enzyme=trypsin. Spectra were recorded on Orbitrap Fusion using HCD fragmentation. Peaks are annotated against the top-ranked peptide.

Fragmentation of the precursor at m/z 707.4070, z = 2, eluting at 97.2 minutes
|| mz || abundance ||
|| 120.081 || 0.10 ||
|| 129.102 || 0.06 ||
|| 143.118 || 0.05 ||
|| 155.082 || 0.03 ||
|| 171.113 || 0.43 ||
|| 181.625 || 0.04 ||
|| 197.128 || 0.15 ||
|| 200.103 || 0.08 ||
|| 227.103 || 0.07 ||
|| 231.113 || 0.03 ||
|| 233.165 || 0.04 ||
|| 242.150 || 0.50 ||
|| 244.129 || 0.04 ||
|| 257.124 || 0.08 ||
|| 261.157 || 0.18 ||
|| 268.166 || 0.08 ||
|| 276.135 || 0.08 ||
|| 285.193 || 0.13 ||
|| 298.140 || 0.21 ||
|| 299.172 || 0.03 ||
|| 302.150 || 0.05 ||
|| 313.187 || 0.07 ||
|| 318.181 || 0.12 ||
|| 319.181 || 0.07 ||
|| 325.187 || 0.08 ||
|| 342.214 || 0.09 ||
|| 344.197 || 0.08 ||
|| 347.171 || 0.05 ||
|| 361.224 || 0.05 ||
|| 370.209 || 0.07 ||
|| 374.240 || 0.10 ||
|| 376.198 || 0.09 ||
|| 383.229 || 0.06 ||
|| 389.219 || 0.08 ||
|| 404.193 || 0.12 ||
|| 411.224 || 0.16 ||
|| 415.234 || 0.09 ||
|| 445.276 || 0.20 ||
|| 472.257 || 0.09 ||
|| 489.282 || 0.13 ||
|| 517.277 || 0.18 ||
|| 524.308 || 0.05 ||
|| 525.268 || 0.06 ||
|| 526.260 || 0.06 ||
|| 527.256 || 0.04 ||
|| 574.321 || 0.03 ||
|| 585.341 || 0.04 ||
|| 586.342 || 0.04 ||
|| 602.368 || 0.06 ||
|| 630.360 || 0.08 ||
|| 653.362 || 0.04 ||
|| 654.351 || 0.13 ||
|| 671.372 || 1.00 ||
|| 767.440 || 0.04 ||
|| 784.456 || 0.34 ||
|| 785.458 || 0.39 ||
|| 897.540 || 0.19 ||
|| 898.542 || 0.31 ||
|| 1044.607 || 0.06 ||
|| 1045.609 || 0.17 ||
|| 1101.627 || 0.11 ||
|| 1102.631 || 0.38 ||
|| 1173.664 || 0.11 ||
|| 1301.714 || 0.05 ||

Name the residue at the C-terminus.
That is lysine (K).

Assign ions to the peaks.
261.16 (y2) | 374.24 (y3) | 445.28 (y4) | 574.32 (y5) | 671.37 (y6) | 784.46 (y7) | 897.54 (y8) | 1044.61 (y9) | 1101.63 (y10) | 171.11 (b2) | 242.15 (b3) | 313.19 (b4) | 370.21 (b5) | 517.28 (b6) | 630.36 (b7) | 129.10 (y1-H2O) | 244.13 (y2-NH3) | 653.36 (y6-H2O) | 654.35 (y6-NH3) | 143.12 (a2) | 285.19 (a4) | 342.21 (a5) | 489.28 (a6) | 602.37 (a7) | 200.10 (internal GAA) | 227.10 (internal PE) | 257.12 (internal GAAG) | 276.14 (internal AGF) | 298.14 (internal PEA) | 299.17 (internal ALN) | 318.18 (internal GFI) | 347.17 (internal AAGF) | 389.22 (internal AGFI) | 411.22 (internal IPEA) | 525.27 (internal PEALN) | 120.08 (imm. F)

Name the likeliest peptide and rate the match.
LGAAGFIIPEALNK (secure)

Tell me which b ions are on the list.
b2, b3, b4, b5, b6 and b7.